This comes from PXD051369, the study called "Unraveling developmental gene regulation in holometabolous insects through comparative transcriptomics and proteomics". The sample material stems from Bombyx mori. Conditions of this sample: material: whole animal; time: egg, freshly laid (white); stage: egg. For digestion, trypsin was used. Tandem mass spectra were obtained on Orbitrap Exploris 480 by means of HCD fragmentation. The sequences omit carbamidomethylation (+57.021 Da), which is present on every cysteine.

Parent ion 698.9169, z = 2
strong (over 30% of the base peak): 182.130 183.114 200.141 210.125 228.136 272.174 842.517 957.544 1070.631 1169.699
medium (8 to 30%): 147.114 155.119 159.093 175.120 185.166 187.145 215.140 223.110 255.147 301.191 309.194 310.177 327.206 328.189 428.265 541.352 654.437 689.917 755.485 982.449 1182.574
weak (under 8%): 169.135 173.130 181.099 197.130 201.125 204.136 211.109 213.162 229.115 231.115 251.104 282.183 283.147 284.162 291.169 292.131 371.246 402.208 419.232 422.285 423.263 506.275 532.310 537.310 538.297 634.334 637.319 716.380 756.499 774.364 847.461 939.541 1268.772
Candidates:
#1 QVVLDSTLLGVPR | firm, 99%
Molecular formula: C62H109N17O19; Monoisotopic mass: 1395.8086 Da; Error: +7.6 ppm; Matched intensity: 74%; Cleavages seen: 12 of 12; From protein: C3H1-type domain-containing protein (A0A8R2AMY3); Position in protein: 140-152; Protein's organism: Bombyx mori; Observed mass: 1395.819 Da; Order not fixed by the main ion series: none
Peak annotations: [(1169.70, "y11"), (200.14, "a2"), (957.54, "y9"), (1070.63, "y10"), (842.52, "y8"), (228.14, "b2"), (272.17, "y2"), (210.13, "b2-H2O"), (428.27, "y4"), (187.15, "int TL-CO"), (175.12, "y1"), (309.19, "b3-H2O"), (541.35, "y5"), (327.21, "b3"), (689.92, "parent-H2O^2"), (654.44, "y6"), (755.49, "y7"), (310.18, "b3-NH3"), (215.14, "int TL"), (255.15, "y2-NH3"), (185.17, "int VL-CO"), (328.19, "int VLD"), (538.30, "b5-NH3"), (211.11, "b2-NH3"), (537.31, "b5-H2O"), (197.13, "int VP"), (1268.77, "y12"), (169.14, "int VP-CO"), (939.54, "y9-H2O"), (213.16, "int VL"), (423.26, "b4-NH3"), (371.25, "y3")]